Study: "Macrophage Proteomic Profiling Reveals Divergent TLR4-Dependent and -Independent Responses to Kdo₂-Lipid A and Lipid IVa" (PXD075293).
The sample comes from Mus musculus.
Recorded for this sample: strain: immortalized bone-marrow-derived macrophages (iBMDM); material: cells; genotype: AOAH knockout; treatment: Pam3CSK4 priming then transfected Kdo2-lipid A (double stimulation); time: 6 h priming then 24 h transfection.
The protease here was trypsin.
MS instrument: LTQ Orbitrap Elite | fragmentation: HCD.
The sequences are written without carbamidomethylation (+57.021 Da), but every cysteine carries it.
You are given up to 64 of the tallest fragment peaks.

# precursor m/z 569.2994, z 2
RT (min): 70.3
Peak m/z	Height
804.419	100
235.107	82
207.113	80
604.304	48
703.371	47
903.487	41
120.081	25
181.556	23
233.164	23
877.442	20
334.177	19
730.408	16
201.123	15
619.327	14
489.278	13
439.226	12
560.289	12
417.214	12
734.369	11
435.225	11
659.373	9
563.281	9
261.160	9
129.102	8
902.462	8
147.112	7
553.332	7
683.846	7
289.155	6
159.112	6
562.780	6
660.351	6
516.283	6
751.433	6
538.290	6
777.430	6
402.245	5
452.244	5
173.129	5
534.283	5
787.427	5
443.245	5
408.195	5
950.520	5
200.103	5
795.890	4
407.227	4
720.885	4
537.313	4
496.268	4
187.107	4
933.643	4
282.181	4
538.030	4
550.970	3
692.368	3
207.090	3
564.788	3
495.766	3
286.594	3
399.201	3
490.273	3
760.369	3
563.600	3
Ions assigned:
- y3 +NLR, 402.245
- y4 +S, 489.278
- y5 +D, 604.304
- y6 +V, 703.371
- y7 +T, 804.419
- y8 +V, 903.487
- y8(2+), 452.244
- b2 +SF, 235.107
- b3 +V, 334.177
- b4 +T, 435.225
- y8-18(2+), 443.245
- b4-18, 417.214
- b5-18, 516.283
- a2, 207.113
- a4, 407.227
- prec-18(2+), 560.289
- int. VT-28, 173.129
- int. VT, 201.123
- imm. F, 120.081
Peptide call: SFVTVDSNLR, probability 0.99
Modifications: none
Bond coverage: 6 of 9
Organism: Bos taurus
Cleavage: one end was not made by the enzyme